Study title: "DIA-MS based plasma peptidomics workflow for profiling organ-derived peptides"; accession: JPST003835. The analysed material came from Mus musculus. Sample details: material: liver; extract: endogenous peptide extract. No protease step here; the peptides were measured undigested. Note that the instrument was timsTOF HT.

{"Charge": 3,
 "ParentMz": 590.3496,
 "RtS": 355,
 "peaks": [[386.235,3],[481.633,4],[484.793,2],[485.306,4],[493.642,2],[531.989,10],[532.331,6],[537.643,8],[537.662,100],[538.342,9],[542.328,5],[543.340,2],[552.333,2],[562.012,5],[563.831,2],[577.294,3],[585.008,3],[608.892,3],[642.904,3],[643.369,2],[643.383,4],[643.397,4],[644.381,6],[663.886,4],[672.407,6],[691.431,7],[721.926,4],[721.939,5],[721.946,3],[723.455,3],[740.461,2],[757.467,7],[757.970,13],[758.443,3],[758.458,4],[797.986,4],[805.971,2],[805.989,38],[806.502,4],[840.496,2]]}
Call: SAPAVQTKSKKTLAKPN
Chance of being right: 90%
Modified residues: none | Elemental formula: C77H137N23O24 | Theoretical neutral mass: 1768.0207 Da | Precursor error: +3.6 ppm | Matched intensity: 58% | Backbone bonds with an ion: 7 of 16 | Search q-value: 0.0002
Fragment annotation:
386.235	y7 2+
484.793	y9-H2O 2+
537.662	y15 3+
542.328	y5
563.831	b11 2+
643.383	y6
663.886	y12-NH3 2+
672.407	y12 2+
721.939	y13 2+
757.467	y14 2+
805.989	y15 2+